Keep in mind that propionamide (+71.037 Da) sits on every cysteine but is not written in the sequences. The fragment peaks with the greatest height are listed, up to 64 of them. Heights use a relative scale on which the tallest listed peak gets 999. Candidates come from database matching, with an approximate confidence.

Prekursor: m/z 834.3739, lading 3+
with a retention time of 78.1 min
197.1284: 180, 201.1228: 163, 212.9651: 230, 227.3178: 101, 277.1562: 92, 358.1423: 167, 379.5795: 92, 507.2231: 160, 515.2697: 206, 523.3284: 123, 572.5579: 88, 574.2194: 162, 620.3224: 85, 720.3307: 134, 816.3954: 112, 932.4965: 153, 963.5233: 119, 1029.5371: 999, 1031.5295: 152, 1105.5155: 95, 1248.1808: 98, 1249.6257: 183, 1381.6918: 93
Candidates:
#1 EVM[Oxidation]DTWTNQMGYPVLNVDNMK [fairly high, 85%]
#2 anything else [very low, 15%]
PTMs: oxidation on M3; Calculated mass: 2500.1073 Da; Precursor mass error: -3.0 ppm; Matched intensity: 66%; Bond coverage: 5 of 20; Species: Bos taurus
Annotation:
197.1284: 180 [int(PV)], 201.1228: 163 [a2], 212.9651: 230 [?], 227.3178: 101 [?], 277.1562: 92 [?], 358.1423: 167 [b3-H2O], 379.5795: 92 [?], 507.2231: 160 [y4], 515.2697: 206 [y9^2+], 523.3284: 123 [?], 572.5579: 88 [?], 574.2194: 162 [b5-H2O], 620.3224: 85 [?], 720.3307: 134 [y6], 816.3954: 112 [y7-NH3], 932.4965: 153 [y8], 963.5233: 119 [?], 1029.5371: 999 [y9], 1031.5295: 152 [?], 1105.5155: 95 [?], 1248.1808: 98 [?], 1249.6257: 183 [y11], 1381.6918: 93 [?]

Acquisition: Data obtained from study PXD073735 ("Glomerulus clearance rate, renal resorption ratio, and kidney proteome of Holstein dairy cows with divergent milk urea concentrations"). Sample: Bos taurus. Sample details: strain: German Holstein; material: kidney cortex and medulla; medium: total mixed ration, 15% crude protein. Digestion enzyme: trypsin. For these measurements the instrument was Q Exactive HF.